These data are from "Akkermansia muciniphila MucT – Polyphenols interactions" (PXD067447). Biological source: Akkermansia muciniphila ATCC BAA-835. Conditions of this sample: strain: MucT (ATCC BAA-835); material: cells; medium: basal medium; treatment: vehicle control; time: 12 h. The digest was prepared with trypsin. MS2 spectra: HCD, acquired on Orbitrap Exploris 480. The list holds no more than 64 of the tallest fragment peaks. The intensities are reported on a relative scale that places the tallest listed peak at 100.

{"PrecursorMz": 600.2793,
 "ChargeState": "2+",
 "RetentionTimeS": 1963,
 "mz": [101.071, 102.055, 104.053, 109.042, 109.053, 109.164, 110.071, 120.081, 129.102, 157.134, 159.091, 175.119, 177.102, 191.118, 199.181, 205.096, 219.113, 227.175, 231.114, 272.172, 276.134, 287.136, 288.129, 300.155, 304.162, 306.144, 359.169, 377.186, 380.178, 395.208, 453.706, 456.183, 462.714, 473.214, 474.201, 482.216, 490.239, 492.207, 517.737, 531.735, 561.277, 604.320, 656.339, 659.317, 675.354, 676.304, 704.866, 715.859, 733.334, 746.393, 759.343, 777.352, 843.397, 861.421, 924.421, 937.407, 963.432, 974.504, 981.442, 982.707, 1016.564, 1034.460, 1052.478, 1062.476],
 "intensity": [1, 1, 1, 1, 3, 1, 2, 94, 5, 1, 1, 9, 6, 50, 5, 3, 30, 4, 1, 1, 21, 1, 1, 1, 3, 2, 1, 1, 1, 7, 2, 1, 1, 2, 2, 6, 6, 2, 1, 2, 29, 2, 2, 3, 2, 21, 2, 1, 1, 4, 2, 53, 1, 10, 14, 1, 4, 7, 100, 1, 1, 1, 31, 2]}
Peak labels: [(175.119, "y1"), (304.162, "y2"), (490.239, "y3"), (561.277, "y4"), (676.304, "y5"), (777.352, "y6"), (924.421, "y7"), (462.714, "y7^2+"), (981.442, "y8"), (1052.478, "y9"), (219.113, "b2"), (276.134, "b3"), (287.136, "y2-NH3"), (473.214, "y3-NH3"), (759.343, "y6-H2O"), (380.178, "y6-H2O^2+"), (453.706, "y7-H2O^2+"), (963.432, "y8-H2O"), (482.216, "y8-H2O^2+"), (1034.460, "y9-H2O"), (517.737, "y9-H2O^2+"), (191.118, "a2"), (177.102, "internal-GF-CO"), (205.096, "internal-GF"), (306.144, "internal-GFT"), (474.201, "internal-TDAW"), (102.055, "immonium E"), (120.081, "immonium F"), (159.091, "immonium W")]
Putative IDs:
#1 FAGFTDAWER (99%)
PTMs: none | Calculated monoisotopic mass: 1198.5407 Da | Error: +2.8 ppm | Bonds covered: 9 of 9 | Organism: Akkermansia muciniphila | Neutral mass: 1198.544 Da